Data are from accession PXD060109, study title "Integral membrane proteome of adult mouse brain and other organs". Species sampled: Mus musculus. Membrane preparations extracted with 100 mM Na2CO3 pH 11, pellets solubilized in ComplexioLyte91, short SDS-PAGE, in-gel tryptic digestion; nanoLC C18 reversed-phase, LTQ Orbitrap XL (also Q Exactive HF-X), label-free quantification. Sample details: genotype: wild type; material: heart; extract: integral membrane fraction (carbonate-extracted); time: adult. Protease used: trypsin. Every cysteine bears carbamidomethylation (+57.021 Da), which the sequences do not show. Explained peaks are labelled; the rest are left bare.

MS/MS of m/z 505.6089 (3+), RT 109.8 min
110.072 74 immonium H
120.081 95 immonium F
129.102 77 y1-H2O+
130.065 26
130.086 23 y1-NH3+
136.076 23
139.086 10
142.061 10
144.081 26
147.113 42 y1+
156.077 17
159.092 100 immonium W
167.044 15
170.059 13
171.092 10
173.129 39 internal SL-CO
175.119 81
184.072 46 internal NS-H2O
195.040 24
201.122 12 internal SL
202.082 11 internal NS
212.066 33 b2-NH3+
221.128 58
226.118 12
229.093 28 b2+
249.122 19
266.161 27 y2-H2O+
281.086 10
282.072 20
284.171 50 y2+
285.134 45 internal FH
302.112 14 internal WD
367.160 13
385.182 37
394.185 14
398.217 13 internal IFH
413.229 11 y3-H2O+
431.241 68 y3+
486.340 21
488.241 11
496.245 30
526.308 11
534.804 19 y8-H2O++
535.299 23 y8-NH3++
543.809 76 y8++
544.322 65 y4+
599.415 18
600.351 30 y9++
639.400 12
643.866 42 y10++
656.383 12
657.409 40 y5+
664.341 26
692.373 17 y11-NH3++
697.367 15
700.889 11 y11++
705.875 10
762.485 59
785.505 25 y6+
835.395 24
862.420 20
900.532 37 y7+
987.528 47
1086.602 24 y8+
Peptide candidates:
  NNSLWDKLIFHK, probability 99%
Modifications: none | Formula: C71H107N19O18 | Theoretical neutral mass: 1513.8041 Da | Precursor error: +0.5 ppm | Bonds covered: 11 of 11 | Source protein: Long-chain-fatty-acid--CoA ligase 1 (Acsl1, P41216) | Observed mass: 1513.805 Da | Order taken from the database: none